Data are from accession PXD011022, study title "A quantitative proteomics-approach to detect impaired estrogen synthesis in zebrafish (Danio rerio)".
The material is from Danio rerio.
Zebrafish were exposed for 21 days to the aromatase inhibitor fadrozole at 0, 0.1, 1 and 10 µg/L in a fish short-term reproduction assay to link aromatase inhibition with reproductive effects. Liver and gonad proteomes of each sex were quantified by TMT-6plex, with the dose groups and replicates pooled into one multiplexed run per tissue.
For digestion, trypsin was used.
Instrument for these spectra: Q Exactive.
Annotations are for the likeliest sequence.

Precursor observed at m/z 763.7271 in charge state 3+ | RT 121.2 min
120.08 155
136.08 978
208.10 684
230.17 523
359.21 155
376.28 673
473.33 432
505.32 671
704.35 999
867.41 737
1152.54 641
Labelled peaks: 704.35 [b4], 136.08 [Imm-Y], 867.41 [b5], 376.28 [y1], 505.32 [y2], 1152.54 [b8], 230.17 [tag ion], 359.21 [b1]
Suggested sequence: (+229.16)-EMVDYVADYIENIEK(+229.16), fairly high
PTMs: a TMT 6/10/11-plex tag on the N-terminus and a TMT 6/10/11-plex tag on K15 | Mass error: -2.5 ppm | Backbone bonds with an ion: 6 of 14 | Precursor neutral mass: 2288.159 Da